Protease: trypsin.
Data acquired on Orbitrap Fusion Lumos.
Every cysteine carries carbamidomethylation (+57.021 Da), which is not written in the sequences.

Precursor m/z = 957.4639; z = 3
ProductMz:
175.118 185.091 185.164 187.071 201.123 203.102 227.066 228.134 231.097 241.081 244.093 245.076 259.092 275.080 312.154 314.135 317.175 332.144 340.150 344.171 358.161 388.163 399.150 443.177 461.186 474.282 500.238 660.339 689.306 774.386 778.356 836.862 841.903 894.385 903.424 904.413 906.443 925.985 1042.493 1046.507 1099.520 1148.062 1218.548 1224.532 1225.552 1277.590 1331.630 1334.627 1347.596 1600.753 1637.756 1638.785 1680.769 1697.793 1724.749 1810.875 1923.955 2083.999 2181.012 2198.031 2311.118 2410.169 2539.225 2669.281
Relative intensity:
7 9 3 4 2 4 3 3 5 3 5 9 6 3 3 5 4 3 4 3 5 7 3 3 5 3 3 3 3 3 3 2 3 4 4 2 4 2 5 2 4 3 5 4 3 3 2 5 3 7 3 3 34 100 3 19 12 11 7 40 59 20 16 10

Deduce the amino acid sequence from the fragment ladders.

The precursor's neutral mass is 2869.370 Da, given m/z 957.4639 and charge 3+.

Reading from the C-terminal end, the y series starts at water plus a proton (19.018):
y1 175.118: +156.100 = R
y3 474.282: +299.164 = possibly L/I + W
y5 660.339: +186.057 = possibly A + D, or E + G
y6 774.386: +114.047 = N
y7 903.424: +129.038 = E
y9 1218.548: +315.124 = possibly E + W
y10 1347.596: +129.048 = E
y12 1600.753: +253.157 = possibly P + R
y13 1697.793: +97.040 = P
y14 1810.875: +113.082 = L/I
y15 1923.955: +113.080 = L/I
y16 2083.999: +160.044 = C(+57.02)
y17 2198.031: +114.032 = N
y18 2311.118: +113.087 = L/I
y19 2410.169: +99.051 = V
y20 2539.225: +129.056 = E
Gap between the last y ion and the whole peptide (MH+): 331.15 = an unread stretch

b ladder from the N-terminus, baseline proton = 1.007:
b2 203.102: +202.095 = possibly A + M, or T + T
b3 332.144: +129.042 = E
b4 461.186: +129.042 = E

These singly charged ions give only part of the sequence: <gap 202.095>EEVLNCLLP<gap 253.157>E<gap 315.124>EN<gap 186.057><gap 299.164>R. Leu and Ile weigh the same, so both are written L.

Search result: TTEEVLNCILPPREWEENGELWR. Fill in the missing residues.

202.095 = TT (calculated 202.095)
253.157 = PR (calculated 253.154)
315.124 = WE (calculated 315.122)
186.057 = GE (calculated 186.064)
299.164 = LW (calculated 299.163)
Total: 2869.370 Da calculated, 2869.370 Da from the precursor.

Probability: 0.99
Ions assigned:
  175.118 y1
  185.091 b2-H2O
  187.071 int(GE)
  203.102 b2
  228.134 int(LN)
  231.097 int(TE)
  241.081 int(EE-H2O)
  244.093 int(EN)
  259.092 int(EE)
  275.080 int(NC)
  314.135 b3-H2O
  332.144 b3
  340.150 int(EEV-H2O)
  344.171 y2-NH3
  358.161 int(EEV)
  388.163 int(LNC)
  443.177 b4-H2O
  461.186 b4
  474.282 y3
  660.339 y5
  774.386 y6
  903.424 y7
  1042.493 y16(2+)
  1099.520 y17(2+)
  1218.548 y9
  1334.627 y21(2+)
  1347.596 y10
  1600.753 y12
  1680.769 y13-NH3
  1697.793 y13
  1810.875 y14
  1923.955 y15
  2083.999 y16
  2181.012 y17-NH3
  2198.031 y17
  2311.118 y18
  2410.169 y19
  2539.225 y20